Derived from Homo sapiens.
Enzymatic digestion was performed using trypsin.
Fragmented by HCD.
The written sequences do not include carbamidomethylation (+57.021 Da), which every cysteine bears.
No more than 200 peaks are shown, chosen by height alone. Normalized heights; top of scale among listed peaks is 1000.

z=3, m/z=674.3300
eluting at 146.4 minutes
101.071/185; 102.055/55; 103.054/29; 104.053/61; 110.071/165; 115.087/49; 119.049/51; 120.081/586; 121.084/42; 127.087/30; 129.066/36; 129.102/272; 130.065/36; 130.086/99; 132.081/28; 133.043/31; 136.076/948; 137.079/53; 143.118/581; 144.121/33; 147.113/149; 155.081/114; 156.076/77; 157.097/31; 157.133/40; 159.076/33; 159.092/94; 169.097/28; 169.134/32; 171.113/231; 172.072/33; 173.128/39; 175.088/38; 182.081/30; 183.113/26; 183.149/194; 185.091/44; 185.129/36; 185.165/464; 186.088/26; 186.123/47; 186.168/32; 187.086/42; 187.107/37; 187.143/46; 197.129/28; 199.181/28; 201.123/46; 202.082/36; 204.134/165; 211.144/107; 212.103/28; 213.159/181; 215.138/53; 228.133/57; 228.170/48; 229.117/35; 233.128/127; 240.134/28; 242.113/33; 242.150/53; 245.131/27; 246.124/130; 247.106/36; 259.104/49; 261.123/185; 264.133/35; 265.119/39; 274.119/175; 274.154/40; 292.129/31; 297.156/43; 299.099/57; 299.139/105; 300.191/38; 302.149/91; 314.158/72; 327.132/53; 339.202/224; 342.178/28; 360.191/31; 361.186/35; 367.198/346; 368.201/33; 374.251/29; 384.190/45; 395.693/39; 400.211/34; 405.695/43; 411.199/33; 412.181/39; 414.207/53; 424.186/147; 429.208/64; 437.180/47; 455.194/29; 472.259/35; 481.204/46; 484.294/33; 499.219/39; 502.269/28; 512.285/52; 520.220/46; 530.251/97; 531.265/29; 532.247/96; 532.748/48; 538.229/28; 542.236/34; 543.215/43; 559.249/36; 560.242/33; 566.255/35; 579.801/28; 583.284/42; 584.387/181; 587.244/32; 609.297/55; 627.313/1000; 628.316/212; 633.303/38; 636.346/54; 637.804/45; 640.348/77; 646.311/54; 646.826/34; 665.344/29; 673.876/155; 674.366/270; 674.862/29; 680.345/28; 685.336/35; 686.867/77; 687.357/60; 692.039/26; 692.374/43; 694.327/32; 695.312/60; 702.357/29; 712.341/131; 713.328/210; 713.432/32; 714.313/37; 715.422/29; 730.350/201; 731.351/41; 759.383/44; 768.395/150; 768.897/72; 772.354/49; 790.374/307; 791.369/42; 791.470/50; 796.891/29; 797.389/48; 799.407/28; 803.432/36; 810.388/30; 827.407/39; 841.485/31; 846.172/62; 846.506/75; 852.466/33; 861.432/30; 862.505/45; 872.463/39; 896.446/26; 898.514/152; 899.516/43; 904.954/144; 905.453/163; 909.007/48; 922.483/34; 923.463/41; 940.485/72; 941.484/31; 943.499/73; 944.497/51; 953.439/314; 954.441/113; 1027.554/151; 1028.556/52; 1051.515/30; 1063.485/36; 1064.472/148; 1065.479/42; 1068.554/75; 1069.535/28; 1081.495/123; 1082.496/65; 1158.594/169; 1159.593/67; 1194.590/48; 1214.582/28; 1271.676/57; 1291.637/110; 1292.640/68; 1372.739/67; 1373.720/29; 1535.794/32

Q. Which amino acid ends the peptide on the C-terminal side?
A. Lysine [K].

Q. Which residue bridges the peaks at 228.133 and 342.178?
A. With a residue mass of 114.043, asparagine (N) matches the gap of 114.045.

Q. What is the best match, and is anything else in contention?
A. GLGNSPGFPLQYYPYYGK
ID confidence: confident

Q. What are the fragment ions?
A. y5 627.313 | Imm-Y 136.076 | Imm-F 120.081 | a2 143.118 | y3 367.198 | y7 953.439 | y6 790.374 | y1-18 129.102 | b2 171.113 | internal PLQ 339.202 | y5 13C 628.316 | b8-17 713.328 | b8 730.350 | internal PL-28 183.149 | Imm-Q 101.071 | internal YP 261.123 | y2 204.134 | y1 147.113 | y8-17 1064.472 | internal YYP 424.186 | b8-18 712.341 | internal YP-28 233.128 | y8 1081.495 | internal PG 155.081 | y7 13C 954.441 | y10 1291.637 | internal PL 211.144 | internal YY-28 299.139 | y1-17 130.086 | internal PGF 302.149 | internal PGFPLQ 640.348 | b11 1068.554 | b10 940.485 | y5(2+) 314.158 | y10 13C 1292.640 | y8 13C 1082.496 | b5 429.208 | b3 228.133 | y10(2+) 646.311 | Imm-Y 13C 137.079 | internal YY 327.132 | internal LQ 242.150 | internal PGFPL 512.285 | internal GNS 259.104 | y13(2+) 13C 797.389 | y9 1194.590 | y2-18 186.123 | internal PYYG 481.204 | y10-17(2+) 637.804 | internal SP 185.091 | y8-17 13C 1065.479 | b7 583.284 | Imm-F 13C 121.084 | b10-17 923.463 | b8 13C 731.351 | b5-17 412.181 | b9 827.407 | y6(2+) 395.693 | y2-17 187.107 | internal NS 202.082 | b7-17 566.255 | internal QY-28 264.133 | b10-18 922.483 | b5-18 411.199 | internal GN 172.072 | a2 13C 144.121 | y3 13C 368.201 | internal SPG 242.113 | b10 13C 941.484 | internal QY 292.129 | internal SP-28 157.097 | b9-17 810.388 | b11-17 1051.515 | internal PG-28 127.087 | a8 702.357 | internal QYY 455.194 | y13(2+) 796.891 | b12-17 1214.582 | b4 342.178 | a9 799.407 | internal PLQY 502.269 | internal FP 245.131

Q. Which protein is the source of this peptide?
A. Sodium/potassium-transporting ATPase subunit beta-1 (ATP1B1, P05026), residues 231 to 248.

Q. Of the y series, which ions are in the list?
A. y1, y2, y3, y5, y6, y7, y8, y9, y10 and y13.

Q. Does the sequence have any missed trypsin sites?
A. Zero missed sites.

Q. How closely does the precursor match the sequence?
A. The m/z should be 674.3316 in theory, so the error is -2.4 ppm.